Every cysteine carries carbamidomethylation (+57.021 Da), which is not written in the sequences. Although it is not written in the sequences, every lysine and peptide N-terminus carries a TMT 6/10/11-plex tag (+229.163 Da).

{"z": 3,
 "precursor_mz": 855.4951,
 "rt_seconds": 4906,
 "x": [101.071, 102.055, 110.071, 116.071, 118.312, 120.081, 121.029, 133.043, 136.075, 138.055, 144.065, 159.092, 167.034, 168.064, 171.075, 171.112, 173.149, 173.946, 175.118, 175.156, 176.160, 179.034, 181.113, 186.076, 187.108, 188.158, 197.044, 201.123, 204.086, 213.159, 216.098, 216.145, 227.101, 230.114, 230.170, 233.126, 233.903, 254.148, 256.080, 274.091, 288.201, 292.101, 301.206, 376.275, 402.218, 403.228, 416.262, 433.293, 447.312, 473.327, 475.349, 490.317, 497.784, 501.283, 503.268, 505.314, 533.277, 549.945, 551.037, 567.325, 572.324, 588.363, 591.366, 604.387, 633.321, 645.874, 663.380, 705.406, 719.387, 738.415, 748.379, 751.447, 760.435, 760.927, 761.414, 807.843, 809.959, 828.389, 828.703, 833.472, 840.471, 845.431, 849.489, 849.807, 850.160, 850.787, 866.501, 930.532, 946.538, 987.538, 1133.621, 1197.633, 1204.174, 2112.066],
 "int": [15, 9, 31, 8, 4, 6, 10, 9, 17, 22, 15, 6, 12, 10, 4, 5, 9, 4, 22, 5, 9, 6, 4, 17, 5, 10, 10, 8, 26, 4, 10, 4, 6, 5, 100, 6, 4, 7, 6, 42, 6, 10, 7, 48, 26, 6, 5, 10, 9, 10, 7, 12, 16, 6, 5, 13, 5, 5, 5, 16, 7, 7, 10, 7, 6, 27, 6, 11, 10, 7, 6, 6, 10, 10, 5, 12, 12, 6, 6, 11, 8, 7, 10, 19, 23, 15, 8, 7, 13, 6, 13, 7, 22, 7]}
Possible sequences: {"GDVAFVKDQTVLQNTGGK": "very high, 99%"}
Modifications: only the fixed ones
Formula: C105[13C]12H193N26[15N]3O34
Calculated monoisotopic mass: 2563.4578 Da
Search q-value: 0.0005
Residues whose order the peaks leave open: G1-D2, V6-K7, Q9-T10
Identified fragments: 376.275: y1 +K | 433.293: y2 +G | 490.317: y3 +G | 591.366: y4 +T | 705.406: y5 +N | 833.472: y6 +Q | 946.538: y7 +L | 402.218: b2 +GD | 501.283: b3 +V | 572.324: b4 +A | 719.387: b5 +F | 588.363: b7^2+ +VK | 645.874: b8^2+ +D | 760.435: b10^2+ +QT | 809.959: b11^2+ +V | 866.501: b12^2+ +L | 930.532: b13^2+ +Q | 987.538: b14^2+ +N | 849.489: precursor-H2O^3+ | 849.807: precursor-NH3^3+ | 216.098: int TGG | 101.071: Q immonium | 120.081: F immonium | 230.170: whole tag

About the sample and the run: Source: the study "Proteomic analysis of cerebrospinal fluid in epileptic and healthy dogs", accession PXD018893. Organism: Canis lupus familiaris. Recorded for this sample: material: cerebrospinal fluid. The peptides come from proteins digested with trypsin. The instrument in this experiment was Q Exactive Plus.